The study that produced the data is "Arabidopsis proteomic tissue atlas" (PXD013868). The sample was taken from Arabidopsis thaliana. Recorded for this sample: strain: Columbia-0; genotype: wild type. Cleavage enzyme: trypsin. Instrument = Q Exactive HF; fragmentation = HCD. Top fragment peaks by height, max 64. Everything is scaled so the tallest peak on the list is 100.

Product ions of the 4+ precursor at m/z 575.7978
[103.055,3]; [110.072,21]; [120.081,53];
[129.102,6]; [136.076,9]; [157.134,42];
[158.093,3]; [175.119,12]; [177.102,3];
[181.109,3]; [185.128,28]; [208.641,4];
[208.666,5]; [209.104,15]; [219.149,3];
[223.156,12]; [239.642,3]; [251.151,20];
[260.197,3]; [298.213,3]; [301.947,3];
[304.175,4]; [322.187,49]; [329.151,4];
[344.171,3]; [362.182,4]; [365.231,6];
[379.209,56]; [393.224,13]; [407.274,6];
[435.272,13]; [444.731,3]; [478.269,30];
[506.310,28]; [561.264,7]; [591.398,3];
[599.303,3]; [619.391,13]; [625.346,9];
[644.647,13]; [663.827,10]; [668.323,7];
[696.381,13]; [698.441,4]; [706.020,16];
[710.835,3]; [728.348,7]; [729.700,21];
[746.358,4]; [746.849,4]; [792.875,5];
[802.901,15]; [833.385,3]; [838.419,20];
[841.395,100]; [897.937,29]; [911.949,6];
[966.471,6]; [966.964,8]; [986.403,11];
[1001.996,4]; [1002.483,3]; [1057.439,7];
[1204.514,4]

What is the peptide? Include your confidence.
LALAHLPEEERTEDAFVGFR, probability 99%

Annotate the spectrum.
- immonium H, 110.072
- immonium F, 120.081
- a2, 157.134
- y1-NH3, 158.093
- y1, 175.119
- int AH-CO, 181.109
- b2, 185.128
- int AH, 209.104
- int HL-CO, 223.156
- y4^2+, 239.642
- int HL, 251.151
- b3, 298.213
- y2-H2O, 304.175
- y2, 322.187
- y3-NH3, 362.182
- y3, 379.209
- int ALAH, 393.224
- int LAHL, 435.272
- b5, 506.310
- y14^3+, 561.264
- a6, 591.398
- y10^2+, 599.303
- b6, 619.391
- y5, 625.346
- y16^3+, 644.647
- y11^2+, 663.827
- y17^3+, 668.323
- y6, 696.381
- b7-H2O, 698.441
- y18^3+, 706.020
- y12^2+, 728.348
- y19^3+, 729.700
- y13^2+, 792.875
- b14^2+, 802.901
- b15^2+, 838.419
- y14^2+, 841.395
- y15^2+, 897.937
- b16^2+, 911.949
- y16^2+, 966.471

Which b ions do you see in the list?
b2, b3, b5, b6, b14, b15 and b16.

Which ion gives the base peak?
The ion y14^2+ gives the peak at m/z 841.395; it corresponds to the last 14 residues (PEEERTEDAFVGFR), charge 2+.

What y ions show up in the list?
y1, y2, y3, y4, y5, y6, y10, y11, y12, y13, y14, y15, y16, y17, y18 and y19.